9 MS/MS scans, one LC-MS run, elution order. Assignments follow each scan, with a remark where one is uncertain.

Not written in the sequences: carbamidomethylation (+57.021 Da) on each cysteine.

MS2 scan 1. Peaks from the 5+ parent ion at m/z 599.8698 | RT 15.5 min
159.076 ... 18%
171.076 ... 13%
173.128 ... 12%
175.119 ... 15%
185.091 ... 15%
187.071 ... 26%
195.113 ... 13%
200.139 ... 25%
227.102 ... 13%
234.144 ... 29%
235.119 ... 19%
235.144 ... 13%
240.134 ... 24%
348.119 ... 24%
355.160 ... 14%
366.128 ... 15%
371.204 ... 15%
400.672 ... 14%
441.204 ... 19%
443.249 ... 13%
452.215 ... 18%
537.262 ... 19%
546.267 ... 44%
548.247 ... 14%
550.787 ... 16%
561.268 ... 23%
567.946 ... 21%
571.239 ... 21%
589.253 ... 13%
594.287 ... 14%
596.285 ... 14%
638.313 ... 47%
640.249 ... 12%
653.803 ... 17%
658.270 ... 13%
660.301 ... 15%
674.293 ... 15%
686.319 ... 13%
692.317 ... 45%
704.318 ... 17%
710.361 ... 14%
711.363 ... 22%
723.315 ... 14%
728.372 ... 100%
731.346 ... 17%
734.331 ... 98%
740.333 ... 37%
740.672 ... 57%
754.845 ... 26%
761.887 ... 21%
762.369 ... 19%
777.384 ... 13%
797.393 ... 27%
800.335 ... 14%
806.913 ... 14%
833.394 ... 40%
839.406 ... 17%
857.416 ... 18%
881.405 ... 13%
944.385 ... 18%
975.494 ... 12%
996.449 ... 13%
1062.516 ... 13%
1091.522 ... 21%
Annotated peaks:
ion	m/z
y2+	234.14
y3+	371.20
y6+	728.37
y7+	857.42
y9+	1091.52
y9++	546.27
y11++	638.31
y18+++	692.32
y20+++	740.33
b5+	589.25
y6-H2O+	710.36
y7-H2O+	839.41
y9-H2O++	537.26
b2-H2O+	240.13
b3-H2O+	355.16
b5-H2O+	571.24
b6-H2O+	658.27
b18-NH3++	944.39
internal PSPHE	548.25
y20+++ iso1	740.67
Possible identities:
* EKDTDSTGSPDRDGMQPSPHEPPYHSK | high
Theoretical neutral mass: 2994.3050 Da
Precursor error: +2.5 ppm
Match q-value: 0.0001
Source protein: SH3-containing GRB2-like protein 3-interacting protein 1 (Sgip1, Q8VD37)
Measured neutral mass: 2994.313 Da
Order not shown by the fragments: E1-D5, S6-T7, G8-S9, P10-Q16, P17-S18, P19-H20, P22-Y24, S26-K27

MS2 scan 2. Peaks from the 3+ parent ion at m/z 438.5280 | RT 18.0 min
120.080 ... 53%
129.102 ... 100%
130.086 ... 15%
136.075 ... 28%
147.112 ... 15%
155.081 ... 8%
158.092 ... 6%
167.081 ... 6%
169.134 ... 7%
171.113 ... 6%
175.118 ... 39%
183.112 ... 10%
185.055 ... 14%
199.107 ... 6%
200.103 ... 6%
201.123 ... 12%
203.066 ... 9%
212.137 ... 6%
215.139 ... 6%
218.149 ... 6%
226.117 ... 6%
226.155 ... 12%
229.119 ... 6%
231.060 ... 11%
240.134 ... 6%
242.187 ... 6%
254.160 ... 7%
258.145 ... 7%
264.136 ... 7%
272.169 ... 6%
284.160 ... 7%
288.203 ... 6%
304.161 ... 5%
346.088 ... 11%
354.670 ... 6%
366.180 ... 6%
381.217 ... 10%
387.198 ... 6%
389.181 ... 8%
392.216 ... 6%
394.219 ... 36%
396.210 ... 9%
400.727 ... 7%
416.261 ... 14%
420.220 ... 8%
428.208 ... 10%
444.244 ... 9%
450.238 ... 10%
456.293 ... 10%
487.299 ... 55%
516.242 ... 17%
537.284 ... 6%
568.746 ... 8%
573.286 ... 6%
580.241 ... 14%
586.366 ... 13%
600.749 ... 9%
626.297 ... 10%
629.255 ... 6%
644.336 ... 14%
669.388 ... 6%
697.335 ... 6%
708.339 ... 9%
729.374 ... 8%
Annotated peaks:
ion	m/z
y1+	175.12
y2+	304.16
y4+	580.24
y5+	708.34
y5++	354.67
y6++	428.21
y9++	600.75
b2+	229.12
y1-NH3+	158.09
y3-CH4SO+	387.20
y4-CH4SO+	516.24
y5-CH4SO+	644.34
y6-CH4SO++	396.21
y9-CH4SO++	568.75
a2+	201.12
internal DDD	346.09
Imm-F	120.08
Possible identities:
* LDDDFKEM(+15.99)ER | very high
Theoretical neutral mass: 1312.5605 Da
Precursor error: +1.2 ppm
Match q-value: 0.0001
Source protein: Endophilin-A1 (Sh3gl2, Q62420)
Measured neutral mass: 1312.562 Da
Order not shown by the fragments: E7-M8

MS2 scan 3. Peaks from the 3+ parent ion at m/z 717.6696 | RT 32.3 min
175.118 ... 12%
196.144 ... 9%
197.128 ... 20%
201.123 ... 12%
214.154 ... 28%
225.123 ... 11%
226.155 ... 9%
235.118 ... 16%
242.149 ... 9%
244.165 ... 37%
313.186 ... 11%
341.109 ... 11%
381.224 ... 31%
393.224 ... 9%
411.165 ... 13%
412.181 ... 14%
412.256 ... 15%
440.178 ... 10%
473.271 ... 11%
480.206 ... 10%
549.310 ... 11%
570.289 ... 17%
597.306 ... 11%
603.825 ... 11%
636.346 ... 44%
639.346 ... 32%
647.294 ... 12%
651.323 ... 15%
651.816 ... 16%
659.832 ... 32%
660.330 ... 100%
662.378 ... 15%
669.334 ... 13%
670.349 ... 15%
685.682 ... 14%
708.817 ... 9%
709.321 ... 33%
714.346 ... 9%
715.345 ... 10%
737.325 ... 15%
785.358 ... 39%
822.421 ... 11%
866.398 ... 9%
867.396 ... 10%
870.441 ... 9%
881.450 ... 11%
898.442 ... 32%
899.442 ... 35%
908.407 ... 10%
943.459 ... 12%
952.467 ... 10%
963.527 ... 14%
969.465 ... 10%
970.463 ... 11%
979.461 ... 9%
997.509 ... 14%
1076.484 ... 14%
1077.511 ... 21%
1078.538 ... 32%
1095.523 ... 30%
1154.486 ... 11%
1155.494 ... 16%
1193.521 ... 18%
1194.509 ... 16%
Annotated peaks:
ion	m/z
y3+	381.22
y6+	636.35
y8+	866.40
y10+	1154.49
b4+	393.22
b7+	785.36
b8+	898.44
b9+	997.51
a8+	870.44
y8+ iso1	867.40
b8+ iso1	899.44
Possible identities:
* ALAHYDNIVCQDDPSAPHK | moderate
* ALAHYDNIVCQDDPSAHPK | very low
Two adjacent residues could be the other way round.
Measured neutral mass: 2149.987 Da

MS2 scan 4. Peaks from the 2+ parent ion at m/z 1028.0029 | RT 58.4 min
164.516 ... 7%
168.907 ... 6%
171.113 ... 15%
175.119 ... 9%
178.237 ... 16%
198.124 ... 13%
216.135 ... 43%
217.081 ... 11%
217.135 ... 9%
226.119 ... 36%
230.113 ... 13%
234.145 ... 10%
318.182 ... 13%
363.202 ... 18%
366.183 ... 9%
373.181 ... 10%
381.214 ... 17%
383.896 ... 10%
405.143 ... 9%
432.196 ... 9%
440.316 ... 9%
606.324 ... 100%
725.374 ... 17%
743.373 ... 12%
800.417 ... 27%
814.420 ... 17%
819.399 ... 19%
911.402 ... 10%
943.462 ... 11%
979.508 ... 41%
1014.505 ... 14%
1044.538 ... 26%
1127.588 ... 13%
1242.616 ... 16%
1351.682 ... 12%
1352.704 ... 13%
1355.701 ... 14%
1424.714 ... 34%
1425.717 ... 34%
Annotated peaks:
ion	m/z
y2+	234.15
y3+	381.21
y5+	606.32
y6+	743.37
y7+	814.42
y8+	943.46
y9+	1014.51
y10+	1127.59
y11+	1242.62
y12+	1355.70
b2+	171.11
b3+	318.18
y2-H2O+	216.14
y3-H2O+	363.20
y6-H2O+	725.37
y13-H3PO4+	1424.71
b8-NH3+	911.40
b13-H3PO4+	1351.68
internal PQ-CO	198.12
internal PQ	226.12
y2-H2O+ iso1	217.14
y13-H3PO4+ iso1	1425.72
Possible identities:
* AVFSKS(+79.97)LDIAEAHPQFSK | moderate
* AVFS(+79.97)KSLDIAEAHPQFSK | very low
The peaks do not settle the modification site.
Source protein: BR serine/threonine kinase 2 (Brsk2, G3UWV4)
Measured neutral mass: 2053.991 Da

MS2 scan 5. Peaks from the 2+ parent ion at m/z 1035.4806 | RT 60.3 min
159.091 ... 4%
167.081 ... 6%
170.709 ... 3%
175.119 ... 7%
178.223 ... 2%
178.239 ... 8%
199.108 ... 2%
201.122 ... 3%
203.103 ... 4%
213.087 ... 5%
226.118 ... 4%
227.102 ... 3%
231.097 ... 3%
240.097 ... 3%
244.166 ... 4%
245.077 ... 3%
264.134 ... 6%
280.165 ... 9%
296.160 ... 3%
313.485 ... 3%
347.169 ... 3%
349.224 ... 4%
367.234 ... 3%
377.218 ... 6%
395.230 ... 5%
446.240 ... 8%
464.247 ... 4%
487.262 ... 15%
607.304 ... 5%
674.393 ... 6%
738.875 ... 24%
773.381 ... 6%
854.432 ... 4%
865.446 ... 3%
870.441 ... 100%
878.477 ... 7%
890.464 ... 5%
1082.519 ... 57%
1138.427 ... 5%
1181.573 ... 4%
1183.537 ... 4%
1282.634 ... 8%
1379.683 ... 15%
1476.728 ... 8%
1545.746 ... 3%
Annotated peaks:
ion	m/z
y1+	175.12
y5+	487.26
y9+	773.38
y10+	870.44
y12+	1082.52
y13+	1181.57
y14+	1282.63
y15+	1379.68
y16+	1476.73
y16++	738.88
y17-H3PO4+	1545.75
b9-H3PO4+	890.46
internal PT	199.11
internal TV	201.12
internal PD	213.09
internal PPT	296.16
internal PPTV	395.23
internal PPTVPD	607.30
Possible identities:
* ESPLS(+79.97)PPTVPDPGGATPGSAR | moderate
* ES(+79.97)PLSPPTVPDPGGATPGSAR | very low
The peaks do not settle the modification site.
Source protein: Centrosomal protein of 170 kDa protein B (Cep170b, Q80U49)
Measured neutral mass: 2068.947 Da

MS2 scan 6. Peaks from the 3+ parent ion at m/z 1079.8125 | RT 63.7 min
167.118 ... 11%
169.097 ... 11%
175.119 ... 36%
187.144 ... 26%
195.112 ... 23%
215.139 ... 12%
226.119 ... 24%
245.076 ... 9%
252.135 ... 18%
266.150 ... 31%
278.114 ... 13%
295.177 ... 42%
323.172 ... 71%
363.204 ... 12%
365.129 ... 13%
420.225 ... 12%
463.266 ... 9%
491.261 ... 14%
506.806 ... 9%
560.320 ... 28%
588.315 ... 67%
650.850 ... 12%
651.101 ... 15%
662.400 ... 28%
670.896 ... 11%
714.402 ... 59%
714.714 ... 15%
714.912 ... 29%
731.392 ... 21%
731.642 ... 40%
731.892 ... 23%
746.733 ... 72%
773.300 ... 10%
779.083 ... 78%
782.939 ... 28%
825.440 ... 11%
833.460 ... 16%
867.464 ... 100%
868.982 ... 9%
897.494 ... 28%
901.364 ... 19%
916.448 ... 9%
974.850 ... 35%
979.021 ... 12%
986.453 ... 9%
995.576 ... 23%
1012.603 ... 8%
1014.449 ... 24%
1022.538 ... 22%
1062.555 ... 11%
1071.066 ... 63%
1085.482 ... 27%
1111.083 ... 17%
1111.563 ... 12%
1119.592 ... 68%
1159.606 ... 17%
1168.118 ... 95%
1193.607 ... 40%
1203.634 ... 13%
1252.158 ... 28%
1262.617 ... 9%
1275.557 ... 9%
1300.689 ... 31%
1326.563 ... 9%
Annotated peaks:
ion	m/z
y1+	175.12
y7+	825.44
y11+	1193.61
b2+	215.14
y11-H2O++	588.32
y12-H3PO4+	1262.62
y17-H3PO4++	916.45
a2+	187.14
Possible identities:
* TLYNVEEEDNTPSTHFS(+79.97)PPSSPSMVVHR | low
Measured neutral mass: 3236.416 Da

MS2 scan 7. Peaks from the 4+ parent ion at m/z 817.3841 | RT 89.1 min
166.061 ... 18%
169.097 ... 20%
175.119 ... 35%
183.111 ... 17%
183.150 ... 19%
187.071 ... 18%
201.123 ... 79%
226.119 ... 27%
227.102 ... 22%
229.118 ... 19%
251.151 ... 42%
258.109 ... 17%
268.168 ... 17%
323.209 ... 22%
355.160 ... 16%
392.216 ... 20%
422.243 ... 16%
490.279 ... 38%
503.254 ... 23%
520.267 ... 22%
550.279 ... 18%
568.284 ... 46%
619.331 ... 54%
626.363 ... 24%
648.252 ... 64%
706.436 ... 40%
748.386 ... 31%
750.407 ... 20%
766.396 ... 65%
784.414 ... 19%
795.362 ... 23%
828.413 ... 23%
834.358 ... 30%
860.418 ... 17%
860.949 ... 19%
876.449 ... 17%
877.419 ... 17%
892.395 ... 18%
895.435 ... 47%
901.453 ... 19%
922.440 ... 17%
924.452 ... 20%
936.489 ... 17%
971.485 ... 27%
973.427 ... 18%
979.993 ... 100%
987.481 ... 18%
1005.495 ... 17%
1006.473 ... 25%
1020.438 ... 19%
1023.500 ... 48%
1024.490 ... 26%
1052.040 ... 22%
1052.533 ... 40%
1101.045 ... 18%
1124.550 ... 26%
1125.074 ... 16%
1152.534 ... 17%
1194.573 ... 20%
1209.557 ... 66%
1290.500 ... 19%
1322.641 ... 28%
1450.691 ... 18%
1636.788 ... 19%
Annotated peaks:
ion	m/z
y1+	175.12
y4+	490.28
y5+	619.33
y6+	766.40
y7+	895.44
y8+	1023.50
y9+	1152.53
y10+	1209.56
y11+	1322.64
y12+	1450.69
y13+	1636.79
y16++	979.99
y18++	1052.04
b8+	834.36
y6-H2O+	748.39
y7-H2O+	877.42
y8-H2O+	1005.50
y8-NH3+	1006.47
y8-H2O++	503.25
y16-NH3++	971.49
b6-H3PO4+	568.28
b6-H2O+	648.25
b10-H3PO4+	922.44
b14-H2O+	1290.50
internal PA	169.10
internal GE	187.07
internal PAG	226.12
internal EQ	258.11
internal PPK	323.21
internal PAGE	355.16
y18++ iso1	1052.53
Possible identities:
* SRS(+79.97)PGTPAGEGSGSPPKWQIGEQEFEALMR | moderate
* S(+79.97)RSPGTPAGEGSGSPPKWQIGEQEFEALMR | very low
* SRSPGT(+79.97)PAGEGSGSPPKWQIGEQEFEALMR | very low
The peaks do not settle the modification site.
Source protein: Alpha-adducin (Add1, Q9QYC0)
Measured neutral mass: 3265.507 Da

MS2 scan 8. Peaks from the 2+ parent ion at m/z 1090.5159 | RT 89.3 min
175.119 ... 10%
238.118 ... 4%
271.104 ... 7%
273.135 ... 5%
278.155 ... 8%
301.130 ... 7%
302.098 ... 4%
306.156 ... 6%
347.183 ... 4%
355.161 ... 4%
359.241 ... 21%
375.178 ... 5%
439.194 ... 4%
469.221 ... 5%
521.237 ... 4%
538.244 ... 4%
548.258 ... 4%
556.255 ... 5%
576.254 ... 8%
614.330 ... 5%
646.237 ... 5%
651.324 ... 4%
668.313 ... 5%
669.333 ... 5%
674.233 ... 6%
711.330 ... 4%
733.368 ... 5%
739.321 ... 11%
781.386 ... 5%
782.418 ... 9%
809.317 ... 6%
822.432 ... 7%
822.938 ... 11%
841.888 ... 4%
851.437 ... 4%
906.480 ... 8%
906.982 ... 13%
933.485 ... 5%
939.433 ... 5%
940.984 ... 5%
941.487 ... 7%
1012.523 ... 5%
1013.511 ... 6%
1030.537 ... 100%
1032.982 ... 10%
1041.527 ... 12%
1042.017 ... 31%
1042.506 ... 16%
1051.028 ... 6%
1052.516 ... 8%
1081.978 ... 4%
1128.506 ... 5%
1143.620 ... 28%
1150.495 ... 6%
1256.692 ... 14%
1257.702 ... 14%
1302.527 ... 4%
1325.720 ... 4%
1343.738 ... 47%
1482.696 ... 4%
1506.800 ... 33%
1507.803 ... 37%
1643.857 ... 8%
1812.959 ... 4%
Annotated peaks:
ion	m/z
y1+	175.12
y3+	359.24
y6+	733.37
y8+	933.49
y9+	1030.54
y10+	1143.62
y12+	1343.74
y13+	1506.80
y14+	1643.86
y14++	822.43
y16++	906.48
b6+	674.23
b10+	1150.50
y9-H2O+	1012.52
y9-NH3+	1013.51
y12-H2O+	1325.72
y17-H3PO4++	940.98
b3-H3PO4+	271.10
b5-H3PO4+	439.19
b6-H3PO4+	576.25
b7-H3PO4+	739.32
b9-H3PO4+	939.43
b10-H3PO4+	1052.52
a6+	646.24
parent-H3PO4++	1041.53
internal HY-CO	273.14
internal HY	301.13
internal PAH	306.16
internal PAHY	469.22
internal PAHYS	556.26
internal PAHYSL	669.33
y14++ iso1	822.94
y16++ iso1	906.98
y17-H3PO4++ iso1	941.49
y13+ iso1	1507.80
Possible identities:
* SNS(+79.97)PAHYSLLPSLQMDALR | moderate
* S(+79.97)NSPAHYSLLPSLQMDALR | very low
The peaks do not settle the modification site.
Source protein: Connector enhancer of kinase suppressor of ras 2 (Cnksr2, Q80YA9)
Measured neutral mass: 2179.017 Da

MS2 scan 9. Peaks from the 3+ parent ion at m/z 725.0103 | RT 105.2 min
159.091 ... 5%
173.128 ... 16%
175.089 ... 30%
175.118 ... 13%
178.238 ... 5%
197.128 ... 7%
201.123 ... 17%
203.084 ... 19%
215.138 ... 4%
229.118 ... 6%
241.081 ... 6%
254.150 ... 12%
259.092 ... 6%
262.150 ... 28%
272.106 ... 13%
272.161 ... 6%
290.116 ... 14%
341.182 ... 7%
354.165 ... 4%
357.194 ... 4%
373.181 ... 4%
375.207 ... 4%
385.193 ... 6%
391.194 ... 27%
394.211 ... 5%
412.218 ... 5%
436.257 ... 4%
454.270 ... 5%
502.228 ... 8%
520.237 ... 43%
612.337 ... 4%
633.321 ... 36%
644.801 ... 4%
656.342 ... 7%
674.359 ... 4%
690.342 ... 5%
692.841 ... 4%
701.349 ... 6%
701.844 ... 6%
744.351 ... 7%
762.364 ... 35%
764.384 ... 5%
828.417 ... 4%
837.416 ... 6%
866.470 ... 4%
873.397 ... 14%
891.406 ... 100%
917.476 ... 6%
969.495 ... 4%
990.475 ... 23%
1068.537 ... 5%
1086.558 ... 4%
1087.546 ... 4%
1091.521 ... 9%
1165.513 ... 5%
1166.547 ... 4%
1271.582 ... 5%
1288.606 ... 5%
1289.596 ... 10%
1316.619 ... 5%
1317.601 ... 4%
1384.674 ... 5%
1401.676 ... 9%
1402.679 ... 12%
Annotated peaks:
ion	m/z
y1+	175.12
y2+	262.15
y3+	391.19
y4+	520.24
y5+	633.32
y6+	762.36
y7+	891.41
y8+	990.48
y9+	1091.52
b2+	203.08
b3+	290.12
b7+	674.36
y3-H2O+	373.18
y4-H2O+	502.23
y6-H2O+	744.35
y7-H2O+	873.40
y11-H3PO4+	1288.61
y11-H3PO4++	644.80
y12-H3PO4+	1401.68
y12-H3PO4++	701.35
b3-H2O+	272.11
b4-H2O+	385.19
b7-H2O+	656.34
a2+	175.09
internal SI-CO	173.13
internal SI	201.12
internal VE	229.12
internal EE-H2O	241.08
internal SIA-H2O	254.15
internal EE	259.09
internal SIA	272.16
y12-H3PO4+ iso1	1402.68
Possible identities:
* AMSIASILT(+79.97)NTVEELEESR | very high
Theoretical neutral mass: 2172.0021 Da
Precursor error: +3.2 ppm
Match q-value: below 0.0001
Source protein: Sodium channel protein type 1 subunit alpha (Scn1a, A2APX8)
Measured neutral mass: 2172.009 Da
Order not shown by the fragments: A1-M2, I4-I7, L8-N10

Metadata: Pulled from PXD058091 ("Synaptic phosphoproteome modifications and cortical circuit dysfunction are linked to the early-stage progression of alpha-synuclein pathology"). The specimen is from Mus musculus. Sample conditions: strain: C57; material: sensorimotor cortex homogenate; treatment: alpha-synuclein preformed fibrils; time: 3 months post-injection; extract: phosphopeptide enrichment (PolyMAC). Digestion was done with trypsin. MS2 spectra: HCD, acquired on Orbitrap Fusion Lumos.